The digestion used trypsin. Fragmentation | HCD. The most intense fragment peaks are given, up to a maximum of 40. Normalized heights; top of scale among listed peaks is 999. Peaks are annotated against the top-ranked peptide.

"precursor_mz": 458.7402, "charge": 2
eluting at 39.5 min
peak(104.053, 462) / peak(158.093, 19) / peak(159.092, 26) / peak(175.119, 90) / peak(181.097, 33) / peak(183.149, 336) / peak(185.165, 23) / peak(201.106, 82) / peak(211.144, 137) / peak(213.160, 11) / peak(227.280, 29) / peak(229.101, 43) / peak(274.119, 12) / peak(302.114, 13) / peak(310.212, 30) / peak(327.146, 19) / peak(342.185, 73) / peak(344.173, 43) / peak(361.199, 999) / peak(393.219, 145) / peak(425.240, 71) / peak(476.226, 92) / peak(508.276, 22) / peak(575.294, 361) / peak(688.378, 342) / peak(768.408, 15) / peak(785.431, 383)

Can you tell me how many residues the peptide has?
It has 7 residues.

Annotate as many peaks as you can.
ion	m/z
y1	175.119
y2	361.199
y3	476.226
y4	575.294
y5	688.378
y6	785.431
y6^2	393.219
b2	229.101
b3	342.185
y1-17	158.093
y2-17	344.173
y6-17	768.408
a2	201.106
internal PI-28	183.149
internal IV-28	185.165
internal PI	211.144
internal IV	213.160
internal DW-28	274.119
internal DW	302.114
internal PIV	310.212
internal PIVD	425.240
imm(M)	104.053
imm(W)	159.092

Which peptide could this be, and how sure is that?
1) MPIVDWR - 99%

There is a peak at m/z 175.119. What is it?
m/z 175.119 is due to y1, that is, the last residue (R), charge 1+.